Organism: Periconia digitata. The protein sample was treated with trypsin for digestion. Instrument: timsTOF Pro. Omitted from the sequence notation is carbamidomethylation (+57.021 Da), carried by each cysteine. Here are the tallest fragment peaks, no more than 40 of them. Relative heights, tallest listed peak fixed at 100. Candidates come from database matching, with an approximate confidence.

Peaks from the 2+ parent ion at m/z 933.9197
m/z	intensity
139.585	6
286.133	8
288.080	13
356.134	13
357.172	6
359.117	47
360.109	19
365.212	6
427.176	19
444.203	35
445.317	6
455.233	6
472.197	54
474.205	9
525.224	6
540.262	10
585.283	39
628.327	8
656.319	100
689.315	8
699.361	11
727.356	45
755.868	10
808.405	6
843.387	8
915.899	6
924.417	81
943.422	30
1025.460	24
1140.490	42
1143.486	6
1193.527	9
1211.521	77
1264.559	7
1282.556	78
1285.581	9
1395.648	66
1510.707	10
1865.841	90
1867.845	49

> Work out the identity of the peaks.
365.212 y(3); 924.417 y(8); 1025.460 y(9); 1140.490 y(10); 1211.521 y(11); 1282.556 y(12); 1395.648 y(13); 288.080 b(3); 359.117 b(4); 472.197 b(5); 585.283 b(6); 656.319 b(7); 727.356 b(8); 943.422 b(10); 1193.527 y(11)-H2O; 1264.559 y(12)-H2O; 689.315 y(13)-H2O++; 444.203 a(5); 628.327 a(7); 699.361 a(8); 357.172 internal GDAI

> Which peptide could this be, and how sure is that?
DGDAILAADTPTMDDFAK - 99%

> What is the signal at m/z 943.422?
At m/z 943.422: b(10), corresponding to the first 10 residues (DGDAILAADT), charge 1+.